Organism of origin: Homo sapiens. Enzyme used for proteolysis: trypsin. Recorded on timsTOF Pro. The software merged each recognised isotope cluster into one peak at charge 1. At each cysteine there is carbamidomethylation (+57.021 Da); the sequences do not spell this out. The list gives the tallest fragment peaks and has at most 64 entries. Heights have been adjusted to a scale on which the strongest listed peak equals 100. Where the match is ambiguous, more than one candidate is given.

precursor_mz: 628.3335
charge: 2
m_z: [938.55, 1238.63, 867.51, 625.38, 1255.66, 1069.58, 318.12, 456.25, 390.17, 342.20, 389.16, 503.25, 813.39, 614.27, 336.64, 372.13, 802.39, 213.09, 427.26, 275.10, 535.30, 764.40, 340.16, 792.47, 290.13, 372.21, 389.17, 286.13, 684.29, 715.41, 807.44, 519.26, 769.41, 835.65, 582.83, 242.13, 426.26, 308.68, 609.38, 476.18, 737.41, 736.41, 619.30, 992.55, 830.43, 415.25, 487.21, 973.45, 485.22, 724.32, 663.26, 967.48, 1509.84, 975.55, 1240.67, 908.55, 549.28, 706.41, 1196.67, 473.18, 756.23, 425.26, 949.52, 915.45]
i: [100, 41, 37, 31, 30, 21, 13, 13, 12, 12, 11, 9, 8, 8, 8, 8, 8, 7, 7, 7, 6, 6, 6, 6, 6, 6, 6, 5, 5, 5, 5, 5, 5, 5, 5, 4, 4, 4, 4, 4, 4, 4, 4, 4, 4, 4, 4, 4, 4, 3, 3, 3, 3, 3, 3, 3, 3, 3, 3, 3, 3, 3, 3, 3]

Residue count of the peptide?
Length: 10 residues.

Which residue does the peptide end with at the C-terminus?
Residue: arginine (R).

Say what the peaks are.
425.26,y3
625.38,y5
867.51,y7
938.55,y8
1069.58,y9
535.30,y9^2+
736.41,y6-H2O
813.39,b7-H2O
290.13,a2
1255.66,parent

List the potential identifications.
WMALESILHR (secure, 99%)